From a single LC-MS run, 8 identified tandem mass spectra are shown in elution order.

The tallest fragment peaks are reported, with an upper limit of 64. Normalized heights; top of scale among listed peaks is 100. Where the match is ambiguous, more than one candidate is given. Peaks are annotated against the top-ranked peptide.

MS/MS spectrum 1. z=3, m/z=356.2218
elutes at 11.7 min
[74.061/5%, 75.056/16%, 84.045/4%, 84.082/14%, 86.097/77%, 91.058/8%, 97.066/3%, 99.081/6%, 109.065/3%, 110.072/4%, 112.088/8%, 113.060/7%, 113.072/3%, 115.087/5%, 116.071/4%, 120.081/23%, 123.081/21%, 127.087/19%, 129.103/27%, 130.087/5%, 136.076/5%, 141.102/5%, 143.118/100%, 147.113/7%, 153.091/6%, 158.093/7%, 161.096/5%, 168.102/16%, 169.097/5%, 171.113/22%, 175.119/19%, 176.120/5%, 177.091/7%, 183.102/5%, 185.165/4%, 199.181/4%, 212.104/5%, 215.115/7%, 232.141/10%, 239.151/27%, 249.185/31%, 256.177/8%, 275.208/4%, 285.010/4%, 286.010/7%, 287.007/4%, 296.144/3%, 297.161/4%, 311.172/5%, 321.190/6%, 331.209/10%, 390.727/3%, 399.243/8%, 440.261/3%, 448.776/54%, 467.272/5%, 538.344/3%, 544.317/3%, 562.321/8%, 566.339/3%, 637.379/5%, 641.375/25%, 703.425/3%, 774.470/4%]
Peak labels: 175.119 -> y1 +R, 232.141 -> y2 +G, 331.209 -> y3 +V, 544.317 -> y5 +NV, 641.375 -> y6 +P, 321.190 -> y6++, 399.243 -> y7++ +R, 448.776 -> y8++ +V, 171.113 -> b2 +GI, 637.379 -> b6, 158.093 -> y1-NH3, 215.115 -> y2-NH3, 390.727 -> y7-NH3++, 440.261 -> y8-NH3++, 143.118 -> a2, 212.104 -> int(PN), 256.177 -> int(VR), 311.172 -> int(PNV), 467.272 -> int(VRPN), 86.097 -> immonium L/I, 112.088 -> immonium R-NH3
Putative peptide: GIVRPNVVGR
Certainty: very strong
Next best: none close
Theoretical neutral mass: 1065.6407 Da | Explained intensity: 52% | Order taken from the database: G1-I2

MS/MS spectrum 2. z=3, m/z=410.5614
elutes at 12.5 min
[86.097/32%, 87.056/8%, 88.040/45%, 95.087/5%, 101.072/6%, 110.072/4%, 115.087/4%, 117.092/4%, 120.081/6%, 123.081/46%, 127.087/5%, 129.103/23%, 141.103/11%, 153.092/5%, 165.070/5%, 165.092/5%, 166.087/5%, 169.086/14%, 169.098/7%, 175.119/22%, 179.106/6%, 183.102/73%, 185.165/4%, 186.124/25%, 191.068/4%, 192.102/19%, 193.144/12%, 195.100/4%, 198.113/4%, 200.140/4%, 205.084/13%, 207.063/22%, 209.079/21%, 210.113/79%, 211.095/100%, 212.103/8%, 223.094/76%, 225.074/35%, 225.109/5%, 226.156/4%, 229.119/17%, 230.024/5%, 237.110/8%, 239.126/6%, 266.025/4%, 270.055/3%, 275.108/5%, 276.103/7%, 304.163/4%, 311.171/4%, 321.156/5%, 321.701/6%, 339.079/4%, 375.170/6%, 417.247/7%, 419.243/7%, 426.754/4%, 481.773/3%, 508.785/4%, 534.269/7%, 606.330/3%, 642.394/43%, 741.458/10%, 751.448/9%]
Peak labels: 175.119 -> y1 +R, 304.163 -> y2 +E, 417.247 -> y3 +L, 642.394 -> y5 +PK, 321.701 -> y5++, 741.458 -> y6 +V, 508.785 -> y8++ +M[Oxidation]Q, 426.754 -> y7-NH3++, 87.056 -> a1, 186.124 -> a2, 86.097 -> immonium L/I, 101.072 -> immonium Q
Putative peptide: NVM[Oxidation]QVPKLER
Certainty: very strong
Next best: none close
Theoretical neutral mass: 1228.6598 Da | Explained intensity: 18% | Order taken from the database: N1-V2, M3-Q4, P6-K7

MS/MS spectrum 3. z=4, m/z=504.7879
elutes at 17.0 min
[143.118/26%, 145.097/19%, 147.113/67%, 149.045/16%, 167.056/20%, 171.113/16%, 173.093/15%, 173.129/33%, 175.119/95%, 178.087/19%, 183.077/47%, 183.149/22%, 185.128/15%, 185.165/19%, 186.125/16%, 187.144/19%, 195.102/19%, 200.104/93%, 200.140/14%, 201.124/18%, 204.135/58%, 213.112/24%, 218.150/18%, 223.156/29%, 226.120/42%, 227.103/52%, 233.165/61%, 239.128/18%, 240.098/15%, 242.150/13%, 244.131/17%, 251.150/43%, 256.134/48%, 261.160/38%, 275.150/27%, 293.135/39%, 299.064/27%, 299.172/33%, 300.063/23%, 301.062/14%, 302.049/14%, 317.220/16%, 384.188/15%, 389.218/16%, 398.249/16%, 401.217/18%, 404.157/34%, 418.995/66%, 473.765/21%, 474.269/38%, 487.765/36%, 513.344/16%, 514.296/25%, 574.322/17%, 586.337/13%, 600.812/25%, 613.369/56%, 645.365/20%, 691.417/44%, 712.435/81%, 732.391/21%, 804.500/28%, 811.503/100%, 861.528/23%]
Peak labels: 147.113 -> y1 +K, 218.150 -> y2 +A, 317.220 -> y3 +V, 574.322 -> y5 +EQ, 645.365 -> y6 +A, 732.391 -> y7 +S, 251.150 -> b2 +HL, 586.337 -> b10++, 200.140 -> y2-H2O, 201.124 -> y2-NH3, 223.156 -> a2
Putative peptide: HLLKHEKDIGLSAEQVAK
Certainty: strong
Next best: none close
Theoretical neutral mass: 2015.1164 Da | Explained intensity: 14% | Order taken from the database: H1-L2, L3-G10, E14-Q15

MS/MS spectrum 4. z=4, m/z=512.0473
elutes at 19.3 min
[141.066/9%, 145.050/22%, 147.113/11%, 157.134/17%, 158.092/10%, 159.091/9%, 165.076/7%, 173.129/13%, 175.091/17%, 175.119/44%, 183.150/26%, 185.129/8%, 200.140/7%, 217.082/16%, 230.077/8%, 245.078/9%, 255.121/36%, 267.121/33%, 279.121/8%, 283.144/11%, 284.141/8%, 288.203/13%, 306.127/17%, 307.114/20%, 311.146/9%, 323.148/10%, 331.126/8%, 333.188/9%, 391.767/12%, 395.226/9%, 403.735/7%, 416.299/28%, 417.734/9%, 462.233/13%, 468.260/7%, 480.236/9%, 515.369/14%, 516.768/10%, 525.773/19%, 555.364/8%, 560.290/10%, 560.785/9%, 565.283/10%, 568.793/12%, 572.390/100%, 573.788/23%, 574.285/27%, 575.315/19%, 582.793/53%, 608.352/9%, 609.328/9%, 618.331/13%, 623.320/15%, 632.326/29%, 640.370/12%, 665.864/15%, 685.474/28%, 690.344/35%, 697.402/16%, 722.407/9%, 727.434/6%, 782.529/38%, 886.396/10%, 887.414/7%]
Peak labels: 175.119 -> y1 +R, 288.203 -> y2 +L, 416.299 -> y3 +K, 515.369 -> y4 +V, 572.390 -> y5 +G, 685.474 -> y6 +I, 782.529 -> y7 +P, 391.767 -> y7++, 697.402 -> b6, 417.734 -> b7++ +H, 468.260 -> b8++ +T, 525.773 -> b9++ +D, 582.793 -> b10++ +N, 632.326 -> b11++ +V, 158.092 -> y1-NH3, 200.140 -> y3-NH3++, 555.364 -> y5-NH3, 516.768 -> b9-H2O++, 573.788 -> b10-H2O++, 574.285 -> b10-NH3++, 623.320 -> b11-H2O++, 217.082 -> int(TD), 230.077 -> int(DN), 331.126 -> int(TDN)
Putative peptide: QIRIEGHTDNVPIGVKLR
Certainty: very strong
Next best: none close
Theoretical neutral mass: 2044.1542 Da | Explained intensity: 50% | Order taken from the database: Q1-G6

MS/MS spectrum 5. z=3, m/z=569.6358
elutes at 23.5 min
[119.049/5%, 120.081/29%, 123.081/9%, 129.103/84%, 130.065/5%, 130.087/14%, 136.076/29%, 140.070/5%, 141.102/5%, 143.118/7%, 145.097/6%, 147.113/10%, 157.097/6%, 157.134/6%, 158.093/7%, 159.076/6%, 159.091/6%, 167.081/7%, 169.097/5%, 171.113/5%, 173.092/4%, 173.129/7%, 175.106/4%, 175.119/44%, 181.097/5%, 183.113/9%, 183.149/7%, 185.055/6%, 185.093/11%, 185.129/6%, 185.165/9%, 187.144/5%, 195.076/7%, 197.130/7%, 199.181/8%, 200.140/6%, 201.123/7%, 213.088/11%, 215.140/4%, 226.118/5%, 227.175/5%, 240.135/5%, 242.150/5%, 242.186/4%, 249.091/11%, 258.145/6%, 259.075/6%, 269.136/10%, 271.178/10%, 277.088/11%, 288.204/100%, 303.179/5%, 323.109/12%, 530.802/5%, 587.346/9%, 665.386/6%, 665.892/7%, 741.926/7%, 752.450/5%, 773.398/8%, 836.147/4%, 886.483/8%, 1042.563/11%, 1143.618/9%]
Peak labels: 175.119 -> y1 +R, 288.204 -> y2 +I, 530.802 -> y9++, 587.346 -> y10++ +I, 665.386 -> y12++ +GV, 277.088 -> b2 +M[Oxidation]E, 158.093 -> y1-NH3, 271.178 -> y2-NH3, 752.450 -> y6-NH3, 213.088 -> b2-CH4SO, 259.075 -> b2-H2O, 249.091 -> a2, 240.135 -> int(TGV-H2O), 242.150 -> int(IAG), 258.145 -> int(TGV), 136.076 -> immonium Y, 665.892 -> y12++ 13C
Putative peptide: M[Oxidation]ETGVIAGYPLRDIR
Certainty: strong
Next best: none close
Theoretical neutral mass: 1705.8821 Da | Explained intensity: 40% | Order taken from the database: M1-E2, G4-V5, A7-D13

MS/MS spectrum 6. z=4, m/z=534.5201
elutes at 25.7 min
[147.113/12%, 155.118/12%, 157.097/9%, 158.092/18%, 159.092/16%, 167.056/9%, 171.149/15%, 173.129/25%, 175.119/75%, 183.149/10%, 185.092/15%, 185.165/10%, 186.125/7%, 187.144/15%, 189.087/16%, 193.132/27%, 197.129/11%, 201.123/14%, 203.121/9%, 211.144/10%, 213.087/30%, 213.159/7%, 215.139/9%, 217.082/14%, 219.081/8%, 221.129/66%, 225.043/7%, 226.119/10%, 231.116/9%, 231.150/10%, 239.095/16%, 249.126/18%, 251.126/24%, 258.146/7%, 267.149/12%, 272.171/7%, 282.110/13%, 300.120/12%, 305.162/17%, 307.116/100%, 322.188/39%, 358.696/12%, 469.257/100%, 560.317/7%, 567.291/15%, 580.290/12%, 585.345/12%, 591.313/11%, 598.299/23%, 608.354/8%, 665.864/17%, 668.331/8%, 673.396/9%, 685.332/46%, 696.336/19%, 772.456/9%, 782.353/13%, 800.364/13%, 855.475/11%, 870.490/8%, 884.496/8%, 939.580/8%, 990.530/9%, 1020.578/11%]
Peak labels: 175.119 -> y1 +R, 322.188 -> y2 +F, 469.257 -> y3 +F, 598.299 -> y4 +E, 685.332 -> y5 +S, 800.364 -> y6 +D, 249.126 -> b2 +TF, 1020.578 -> b9, 158.092 -> y1-NH3, 305.162 -> y2-NH3, 580.290 -> y4-H2O, 782.353 -> y6-H2O, 231.116 -> b2-H2O, 221.129 -> a2, 282.110 -> int(SPD-H2O), 300.120 -> int(SPD)
Putative peptide: TFKDKSTLVMSPDSEFFR
Certainty: strong
Next best: none close
Theoretical neutral mass: 2134.0405 Da | Explained intensity: 42% | Order taken from the database: T1-F2, K3-V9, M10-P12

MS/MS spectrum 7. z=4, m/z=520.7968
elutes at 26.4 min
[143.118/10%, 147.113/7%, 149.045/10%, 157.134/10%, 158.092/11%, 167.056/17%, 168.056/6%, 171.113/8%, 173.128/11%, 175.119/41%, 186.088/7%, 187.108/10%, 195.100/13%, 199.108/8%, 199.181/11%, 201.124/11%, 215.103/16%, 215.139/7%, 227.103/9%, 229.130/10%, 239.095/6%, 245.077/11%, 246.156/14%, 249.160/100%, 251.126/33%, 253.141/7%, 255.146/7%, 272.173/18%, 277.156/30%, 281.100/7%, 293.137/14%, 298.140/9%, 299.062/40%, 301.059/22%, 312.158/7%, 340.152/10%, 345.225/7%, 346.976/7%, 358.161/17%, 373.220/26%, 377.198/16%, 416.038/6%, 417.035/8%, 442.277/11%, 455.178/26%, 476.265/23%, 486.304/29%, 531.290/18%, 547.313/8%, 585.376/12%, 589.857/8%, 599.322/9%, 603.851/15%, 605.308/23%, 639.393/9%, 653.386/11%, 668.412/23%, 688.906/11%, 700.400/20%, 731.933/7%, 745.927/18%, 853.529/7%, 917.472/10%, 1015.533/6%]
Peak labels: 175.119 -> y1 +R, 246.156 -> y2 +A, 377.198 -> y3 +M, 476.265 -> y4 +V, 605.308 -> y5 +E, 1015.533 -> y9, 171.113 -> b2 +VA, 668.412 -> b6, 158.092 -> y1-NH3, 229.130 -> y2-NH3, 143.118 -> a2
Putative peptide: VAIRLDPAKTPEAIEVMAR
Certainty: strong
Next best: none close
Theoretical neutral mass: 2079.1510 Da | Explained intensity: 19% | Order taken from the database: V1-A2, I3-D6, P7-T10, P11-I14

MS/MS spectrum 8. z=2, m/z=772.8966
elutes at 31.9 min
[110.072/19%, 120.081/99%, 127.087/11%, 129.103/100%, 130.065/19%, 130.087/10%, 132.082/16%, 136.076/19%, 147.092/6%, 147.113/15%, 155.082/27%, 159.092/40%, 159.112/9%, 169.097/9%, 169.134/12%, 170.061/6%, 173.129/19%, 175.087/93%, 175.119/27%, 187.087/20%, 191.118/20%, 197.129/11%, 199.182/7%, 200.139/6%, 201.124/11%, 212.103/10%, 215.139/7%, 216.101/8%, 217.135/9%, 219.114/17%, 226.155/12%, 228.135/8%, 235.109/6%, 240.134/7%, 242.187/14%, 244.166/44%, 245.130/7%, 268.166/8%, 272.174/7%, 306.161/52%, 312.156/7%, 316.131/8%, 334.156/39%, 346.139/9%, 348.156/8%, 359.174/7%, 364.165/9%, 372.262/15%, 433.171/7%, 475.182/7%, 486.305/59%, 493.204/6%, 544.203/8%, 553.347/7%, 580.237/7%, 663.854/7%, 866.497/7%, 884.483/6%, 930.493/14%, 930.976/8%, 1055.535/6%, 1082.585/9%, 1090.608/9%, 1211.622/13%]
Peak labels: 147.113 -> y1 +K, 244.166 -> y2 +P, 372.262 -> y3 +K, 1082.585 -> y9, 1211.622 -> y10 +E, 334.156 -> b2 +FW, 129.103 -> y1-H2O, 130.087 -> y1-NH3, 226.155 -> y2-H2O, 306.161 -> a2, 120.081 -> immonium F, 159.092 -> immonium W
Putative peptide: FWESEFSFLKPK
Certainty: very strong
Next best: none close
Theoretical neutral mass: 1543.7711 Da | Explained intensity: 40% | Order taken from the database: F1-W2, S4-L9

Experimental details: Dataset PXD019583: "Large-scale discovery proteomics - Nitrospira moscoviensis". The sample originates from Nitrospira moscoviensis. The sample was digested using trypsin. The instrument was Q Exactive.